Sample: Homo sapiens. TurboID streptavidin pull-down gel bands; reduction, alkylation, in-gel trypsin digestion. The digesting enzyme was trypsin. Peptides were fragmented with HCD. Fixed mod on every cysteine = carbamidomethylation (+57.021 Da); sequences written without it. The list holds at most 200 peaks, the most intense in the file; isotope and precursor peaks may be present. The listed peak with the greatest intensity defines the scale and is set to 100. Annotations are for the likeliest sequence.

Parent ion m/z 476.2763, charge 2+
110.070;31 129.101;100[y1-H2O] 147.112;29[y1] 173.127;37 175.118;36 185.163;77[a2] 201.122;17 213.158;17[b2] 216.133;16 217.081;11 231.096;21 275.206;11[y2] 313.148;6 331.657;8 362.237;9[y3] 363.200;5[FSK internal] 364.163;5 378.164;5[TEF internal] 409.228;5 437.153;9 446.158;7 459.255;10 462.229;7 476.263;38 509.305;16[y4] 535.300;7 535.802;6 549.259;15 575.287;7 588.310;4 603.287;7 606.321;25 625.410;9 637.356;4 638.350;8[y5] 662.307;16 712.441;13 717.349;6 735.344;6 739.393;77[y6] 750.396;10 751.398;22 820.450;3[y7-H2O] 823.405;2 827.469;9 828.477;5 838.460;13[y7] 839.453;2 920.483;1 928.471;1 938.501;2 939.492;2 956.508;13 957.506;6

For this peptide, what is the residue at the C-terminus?
K = lysine.

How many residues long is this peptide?
The peptide has 8 residues.

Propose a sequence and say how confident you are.
LVTEFSKK
Confidence: 99%
Next best: none

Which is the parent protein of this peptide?
RNA-binding protein NOB1 (NOB1, Q9ULX3), residues 65 to 72.

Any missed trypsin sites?
The missed-cleavage count is 1, with no cut after K7.

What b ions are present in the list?
b2.